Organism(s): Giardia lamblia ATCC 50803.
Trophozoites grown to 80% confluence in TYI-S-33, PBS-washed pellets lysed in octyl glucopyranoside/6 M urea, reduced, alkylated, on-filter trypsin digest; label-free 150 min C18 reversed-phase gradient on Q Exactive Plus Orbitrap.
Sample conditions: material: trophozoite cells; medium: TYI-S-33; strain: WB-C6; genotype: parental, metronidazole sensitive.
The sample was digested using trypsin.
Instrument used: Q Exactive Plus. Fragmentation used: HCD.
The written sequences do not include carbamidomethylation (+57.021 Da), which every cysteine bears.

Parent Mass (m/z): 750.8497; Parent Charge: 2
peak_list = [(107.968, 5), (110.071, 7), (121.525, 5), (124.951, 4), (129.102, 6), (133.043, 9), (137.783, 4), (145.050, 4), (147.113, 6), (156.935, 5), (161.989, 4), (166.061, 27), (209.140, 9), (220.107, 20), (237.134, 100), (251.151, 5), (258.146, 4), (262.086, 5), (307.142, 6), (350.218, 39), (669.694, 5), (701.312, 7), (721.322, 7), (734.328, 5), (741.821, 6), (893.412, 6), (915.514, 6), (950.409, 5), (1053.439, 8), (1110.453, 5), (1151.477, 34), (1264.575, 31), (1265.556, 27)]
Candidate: VHLSNTDDQDQTK
P(correct): 99%
PTMs: none; Formula: C60H97N19O26; Calculated monoisotopic mass: 1499.6852 Da; Matched intensity: 60%; Cleavages seen: 6 of 12; Species: Giardia intestinalis; Precursor neutral mass: 1499.685 Da
Interpreted peaks: 147.11 -> y1 | 734.33 -> y6 | 950.41 -> y8 | 1151.48 -> y10 | 1264.58 -> y11 | 701.31 -> y12^2+ | 237.13 -> b2 | 350.22 -> b3 | 129.10 -> y1-18 | 209.14 -> a2 | 251.15 -> int HL | 110.07 -> immonium H